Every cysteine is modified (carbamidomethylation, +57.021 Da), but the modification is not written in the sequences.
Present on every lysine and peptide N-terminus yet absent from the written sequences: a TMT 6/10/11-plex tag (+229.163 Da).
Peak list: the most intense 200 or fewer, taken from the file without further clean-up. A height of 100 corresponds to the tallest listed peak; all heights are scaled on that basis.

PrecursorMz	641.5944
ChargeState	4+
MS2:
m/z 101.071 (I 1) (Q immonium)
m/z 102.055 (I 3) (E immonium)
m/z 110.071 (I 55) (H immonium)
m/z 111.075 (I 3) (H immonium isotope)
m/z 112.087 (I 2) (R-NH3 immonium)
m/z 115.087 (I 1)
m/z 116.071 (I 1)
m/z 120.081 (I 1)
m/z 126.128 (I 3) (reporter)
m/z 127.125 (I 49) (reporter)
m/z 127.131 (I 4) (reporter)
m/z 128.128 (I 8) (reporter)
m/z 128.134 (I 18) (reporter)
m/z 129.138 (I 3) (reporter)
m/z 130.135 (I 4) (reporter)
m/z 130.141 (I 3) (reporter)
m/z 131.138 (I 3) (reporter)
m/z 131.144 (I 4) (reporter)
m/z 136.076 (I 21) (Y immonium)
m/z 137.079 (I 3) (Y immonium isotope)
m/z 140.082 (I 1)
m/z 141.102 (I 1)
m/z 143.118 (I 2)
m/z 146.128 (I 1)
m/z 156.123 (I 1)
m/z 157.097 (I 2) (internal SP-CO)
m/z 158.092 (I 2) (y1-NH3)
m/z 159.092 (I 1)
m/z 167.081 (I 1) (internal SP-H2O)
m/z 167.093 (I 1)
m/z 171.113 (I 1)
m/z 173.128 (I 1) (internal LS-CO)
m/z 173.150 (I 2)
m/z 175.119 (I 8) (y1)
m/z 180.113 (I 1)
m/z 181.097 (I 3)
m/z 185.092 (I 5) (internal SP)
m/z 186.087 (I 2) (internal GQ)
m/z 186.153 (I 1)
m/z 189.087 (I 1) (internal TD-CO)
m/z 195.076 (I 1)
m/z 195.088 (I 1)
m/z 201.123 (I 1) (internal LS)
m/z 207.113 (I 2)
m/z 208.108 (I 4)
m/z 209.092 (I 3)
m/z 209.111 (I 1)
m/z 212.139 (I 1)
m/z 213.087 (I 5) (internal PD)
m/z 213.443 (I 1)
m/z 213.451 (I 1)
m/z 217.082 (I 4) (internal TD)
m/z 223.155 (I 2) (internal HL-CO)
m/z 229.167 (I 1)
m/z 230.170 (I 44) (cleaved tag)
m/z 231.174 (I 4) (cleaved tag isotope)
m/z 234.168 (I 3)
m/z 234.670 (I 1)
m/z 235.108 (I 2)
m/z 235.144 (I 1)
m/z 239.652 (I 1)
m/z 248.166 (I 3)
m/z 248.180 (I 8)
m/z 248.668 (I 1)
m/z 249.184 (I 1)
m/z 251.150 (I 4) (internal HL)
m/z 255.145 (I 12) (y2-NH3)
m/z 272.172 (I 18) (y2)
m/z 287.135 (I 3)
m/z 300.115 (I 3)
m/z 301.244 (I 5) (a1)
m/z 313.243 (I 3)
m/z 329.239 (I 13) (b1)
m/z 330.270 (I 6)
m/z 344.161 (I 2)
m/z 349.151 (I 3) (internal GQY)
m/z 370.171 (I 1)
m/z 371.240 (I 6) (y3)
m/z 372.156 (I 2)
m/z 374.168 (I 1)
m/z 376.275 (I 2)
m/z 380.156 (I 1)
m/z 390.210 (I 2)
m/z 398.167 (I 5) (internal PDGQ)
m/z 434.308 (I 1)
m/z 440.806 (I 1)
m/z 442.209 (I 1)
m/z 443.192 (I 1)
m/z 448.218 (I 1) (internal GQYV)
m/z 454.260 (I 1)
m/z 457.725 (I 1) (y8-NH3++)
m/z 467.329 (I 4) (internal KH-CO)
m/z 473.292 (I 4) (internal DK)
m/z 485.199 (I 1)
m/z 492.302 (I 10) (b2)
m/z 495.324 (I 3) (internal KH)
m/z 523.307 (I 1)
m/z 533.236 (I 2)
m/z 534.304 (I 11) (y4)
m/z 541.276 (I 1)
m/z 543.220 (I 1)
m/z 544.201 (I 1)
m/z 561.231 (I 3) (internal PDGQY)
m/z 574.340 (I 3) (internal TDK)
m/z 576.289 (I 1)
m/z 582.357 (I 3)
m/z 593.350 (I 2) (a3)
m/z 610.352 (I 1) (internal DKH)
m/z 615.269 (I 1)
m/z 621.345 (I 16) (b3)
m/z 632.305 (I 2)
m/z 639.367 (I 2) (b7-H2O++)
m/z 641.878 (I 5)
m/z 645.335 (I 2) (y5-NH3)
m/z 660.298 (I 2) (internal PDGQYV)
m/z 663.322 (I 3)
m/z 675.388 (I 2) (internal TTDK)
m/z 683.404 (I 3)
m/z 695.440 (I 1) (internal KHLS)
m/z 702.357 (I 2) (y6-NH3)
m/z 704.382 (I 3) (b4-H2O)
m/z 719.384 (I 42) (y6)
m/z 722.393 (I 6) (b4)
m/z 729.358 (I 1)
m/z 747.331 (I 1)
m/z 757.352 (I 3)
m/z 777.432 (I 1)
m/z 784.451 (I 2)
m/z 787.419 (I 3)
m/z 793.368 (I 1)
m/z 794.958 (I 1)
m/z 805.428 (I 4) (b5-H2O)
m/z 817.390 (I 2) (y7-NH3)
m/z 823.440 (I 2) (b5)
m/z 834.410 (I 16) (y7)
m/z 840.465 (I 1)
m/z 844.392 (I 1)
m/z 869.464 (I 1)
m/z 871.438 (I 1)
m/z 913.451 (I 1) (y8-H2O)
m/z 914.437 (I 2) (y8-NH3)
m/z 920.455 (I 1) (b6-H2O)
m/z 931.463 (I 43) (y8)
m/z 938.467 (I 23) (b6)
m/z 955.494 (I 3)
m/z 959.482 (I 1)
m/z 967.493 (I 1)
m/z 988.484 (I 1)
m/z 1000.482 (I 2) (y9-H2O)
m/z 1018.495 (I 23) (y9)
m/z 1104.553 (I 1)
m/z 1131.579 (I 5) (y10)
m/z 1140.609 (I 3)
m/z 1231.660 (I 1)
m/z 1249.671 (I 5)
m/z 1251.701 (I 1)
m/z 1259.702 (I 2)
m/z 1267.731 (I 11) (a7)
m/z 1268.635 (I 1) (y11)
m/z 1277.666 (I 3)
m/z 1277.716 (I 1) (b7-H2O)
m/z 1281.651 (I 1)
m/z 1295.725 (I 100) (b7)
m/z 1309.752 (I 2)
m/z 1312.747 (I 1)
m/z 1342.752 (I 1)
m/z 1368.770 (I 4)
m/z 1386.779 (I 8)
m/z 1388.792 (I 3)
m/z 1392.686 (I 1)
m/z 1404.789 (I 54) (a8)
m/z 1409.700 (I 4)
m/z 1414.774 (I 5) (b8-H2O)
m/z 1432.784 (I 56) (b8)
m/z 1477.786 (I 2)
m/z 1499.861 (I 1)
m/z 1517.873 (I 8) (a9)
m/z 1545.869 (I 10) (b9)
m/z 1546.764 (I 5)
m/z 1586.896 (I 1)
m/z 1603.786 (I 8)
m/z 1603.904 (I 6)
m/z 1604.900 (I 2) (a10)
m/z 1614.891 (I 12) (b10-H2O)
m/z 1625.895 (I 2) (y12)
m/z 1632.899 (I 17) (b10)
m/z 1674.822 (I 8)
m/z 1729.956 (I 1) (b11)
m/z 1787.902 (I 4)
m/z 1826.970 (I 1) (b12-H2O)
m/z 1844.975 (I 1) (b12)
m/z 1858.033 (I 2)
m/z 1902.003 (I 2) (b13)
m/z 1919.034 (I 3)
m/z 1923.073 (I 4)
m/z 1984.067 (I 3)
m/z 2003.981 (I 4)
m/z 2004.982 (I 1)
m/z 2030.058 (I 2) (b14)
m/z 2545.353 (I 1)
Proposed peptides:
1. VYETTDKHLSPDGQYVPR (very strong)
PTMs: only the fixed ones
Molecular formula: C109[13C]8H181N27[15N]2O35
Matched intensity: 79%
Bond coverage: 17 of 17
Protein match: Anterior gradient protein 2 homolog (AGR2, O95994)
Protein positions: 110-127
Precursor neutral mass: 2562.348 Da
Stretches of unproven order: none

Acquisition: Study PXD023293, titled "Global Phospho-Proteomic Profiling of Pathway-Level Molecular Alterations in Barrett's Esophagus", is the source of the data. The sample was prepared from Homo sapiens. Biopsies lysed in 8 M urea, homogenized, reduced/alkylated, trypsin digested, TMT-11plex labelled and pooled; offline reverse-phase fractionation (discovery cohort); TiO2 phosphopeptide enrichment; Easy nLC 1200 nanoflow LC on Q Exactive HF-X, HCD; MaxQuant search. The sample: material: esophageal biopsy; multiplexed: Barrett's esophagus, paired adjacent normal and non-Barrett's control biopsies. Digestion of the proteins employed trypsin. Acquisition was done on Q Exactive HF-X. Note that fragments of known charge are reported as if singly charged.